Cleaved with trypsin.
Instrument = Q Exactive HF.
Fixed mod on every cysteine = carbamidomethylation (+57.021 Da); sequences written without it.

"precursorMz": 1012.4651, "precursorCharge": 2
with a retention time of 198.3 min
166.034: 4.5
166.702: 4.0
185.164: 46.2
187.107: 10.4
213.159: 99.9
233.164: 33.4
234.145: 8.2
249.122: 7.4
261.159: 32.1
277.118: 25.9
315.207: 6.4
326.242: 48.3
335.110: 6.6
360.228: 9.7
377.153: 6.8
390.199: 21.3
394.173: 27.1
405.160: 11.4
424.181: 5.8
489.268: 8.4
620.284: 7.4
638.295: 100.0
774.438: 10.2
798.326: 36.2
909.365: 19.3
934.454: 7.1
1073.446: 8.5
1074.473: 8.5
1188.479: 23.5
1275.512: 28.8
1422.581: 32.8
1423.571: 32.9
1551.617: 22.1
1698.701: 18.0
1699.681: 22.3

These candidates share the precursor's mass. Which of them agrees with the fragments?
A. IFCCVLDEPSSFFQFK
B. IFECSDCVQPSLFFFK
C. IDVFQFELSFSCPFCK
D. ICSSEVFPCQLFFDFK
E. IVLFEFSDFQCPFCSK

E fits best. The matched b and y ions number 1 for A, 2 for B, 1 for C, 0 for D and 12 for E.

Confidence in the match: 0.99
Labelled peaks:
m/z 185.164: a2
m/z 213.159: b2
m/z 233.164: internal-LF-CO
m/z 234.145: y2
m/z 249.122: internal-FE-CO
m/z 261.159: internal-LF
m/z 277.118: internal-FE
m/z 326.242: b3
m/z 360.228: internal-VLF
m/z 390.199: internal-LFE
m/z 394.173: y3
m/z 405.160: internal-CPF
m/z 489.268: internal-VLFE
m/z 620.284: y5-H2O
m/z 638.295: y5
m/z 798.326: y6
m/z 909.365: y7-NH3
m/z 1073.446: y8
m/z 1188.479: y9
m/z 1275.512: y10
m/z 1422.581: y11
m/z 1551.617: y12
m/z 1698.701: y13